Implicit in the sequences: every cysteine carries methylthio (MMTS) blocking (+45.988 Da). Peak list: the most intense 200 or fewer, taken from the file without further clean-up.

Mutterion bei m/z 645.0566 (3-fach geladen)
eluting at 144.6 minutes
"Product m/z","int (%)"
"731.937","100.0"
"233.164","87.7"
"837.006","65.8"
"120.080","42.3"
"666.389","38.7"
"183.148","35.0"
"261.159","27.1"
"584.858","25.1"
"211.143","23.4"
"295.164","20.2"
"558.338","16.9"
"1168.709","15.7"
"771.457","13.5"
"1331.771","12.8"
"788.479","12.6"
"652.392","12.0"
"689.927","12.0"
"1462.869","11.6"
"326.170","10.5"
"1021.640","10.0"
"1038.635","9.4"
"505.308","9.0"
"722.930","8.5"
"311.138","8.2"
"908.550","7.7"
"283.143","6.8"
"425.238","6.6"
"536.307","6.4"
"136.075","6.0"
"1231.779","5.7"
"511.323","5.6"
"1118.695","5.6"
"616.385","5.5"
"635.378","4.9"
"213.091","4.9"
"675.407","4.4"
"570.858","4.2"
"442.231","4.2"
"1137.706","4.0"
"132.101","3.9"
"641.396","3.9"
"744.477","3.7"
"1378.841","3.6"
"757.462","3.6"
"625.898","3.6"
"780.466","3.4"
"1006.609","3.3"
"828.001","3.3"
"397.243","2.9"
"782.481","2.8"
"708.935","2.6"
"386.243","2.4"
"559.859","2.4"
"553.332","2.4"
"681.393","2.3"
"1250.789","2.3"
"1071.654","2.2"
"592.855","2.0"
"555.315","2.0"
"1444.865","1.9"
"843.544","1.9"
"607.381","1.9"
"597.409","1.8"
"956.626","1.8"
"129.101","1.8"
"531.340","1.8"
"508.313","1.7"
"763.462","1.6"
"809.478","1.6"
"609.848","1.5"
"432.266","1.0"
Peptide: FLPLPDLVKQKVLFYI
Confidence: 99%
Formula: C98H153N19O21; Monoisotopic mass: 1932.1488 Da; Mass error: -0.5 ppm; Bond coverage: 11 of 15; Measured neutral mass: 1932.148 Da
What each peak is: 120.08: Imm-F, 132.10: y1+, 136.08: Imm-Y, 183.15: int(LP-CO), 211.14: int(LP), 233.16: a2+, 261.16: b2+, 283.14: int(FY-CO), 295.16: y2+, 311.14: int(FY), 326.17: int(LPD), 425.24: int(PDLV), 442.23: y3+, 536.31: int(PLPDL), 553.33: int(PDLVK), 555.32: y4+, 558.34: y14+++, 625.90: y10++, 635.38: int(PLPDLV), 681.39: int(PDLVKQ), 689.93: b12++, 722.93: y12-H2O++, 731.94: y12++, 782.48: y6+, 788.48: y13++, 828.00: y14-H2O++, 837.01: y14++, 1038.64: y8+, 1137.71: y9+, 1250.79: y10+, 1378.84: b12+, 1444.87: y12-H2O+, 1462.87: y12+

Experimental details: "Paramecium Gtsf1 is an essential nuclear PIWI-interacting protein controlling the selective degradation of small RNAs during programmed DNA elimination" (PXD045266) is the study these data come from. The sample was prepared from Paramecium triaurelia. The study asks how germline-specific scnRNAs are selected during programmed DNA elimination in Paramecium and identifies Gtsf1 as a Ptiwi09 partner. For the proteomics, 3xFLAG-Ptiwi09-expressing cells and non-transformed control cells near the onset of autogamy were used for anti-FLAG immunoprecipitation. Co-purified proteins were compared by label-free MS: four Ptiwi09 IP replicates against two control IP replicates. Recorded for this sample: strain: 51; material: whole cells; time: about 1.5 h before onset of autogamy; extract: anti-FLAG immunoprecipitation. The protein sample was treated with trypsin for digestion. MS instrument: LTQ Orbitrap Elite.